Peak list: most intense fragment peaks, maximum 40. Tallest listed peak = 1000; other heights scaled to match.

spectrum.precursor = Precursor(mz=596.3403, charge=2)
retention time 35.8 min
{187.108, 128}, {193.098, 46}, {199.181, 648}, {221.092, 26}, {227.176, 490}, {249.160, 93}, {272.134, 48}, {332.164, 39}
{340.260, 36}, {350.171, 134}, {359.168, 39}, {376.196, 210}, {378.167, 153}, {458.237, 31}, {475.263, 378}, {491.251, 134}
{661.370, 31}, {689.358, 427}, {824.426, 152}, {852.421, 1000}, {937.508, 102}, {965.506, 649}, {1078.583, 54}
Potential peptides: {"ILIQERYEK": "90%"}
Formula: C54H90N14O16; Monoisotopic mass: 1190.6659 Da; Precursor mass error: +0.1 ppm; Explained intensity: 57%; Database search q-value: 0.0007; Source protein: Splicing factor 3A subunit 1 (SF3A1, Q15459); Observed mass: 1190.666 Da
Ions assigned:
- 199.181: a2
- 227.176: b2
- 340.260: b3
- 852.421: y6
- 965.506: y7
- 1078.583: y8

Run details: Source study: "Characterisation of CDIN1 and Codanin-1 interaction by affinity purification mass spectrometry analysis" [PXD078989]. The material is from Homo sapiens. Experimental condition: strain: HUDEP-2. The enzyme used for digestion was trypsin. Spectra were acquired by HCD fragmentation; the instrument was Q Exactive.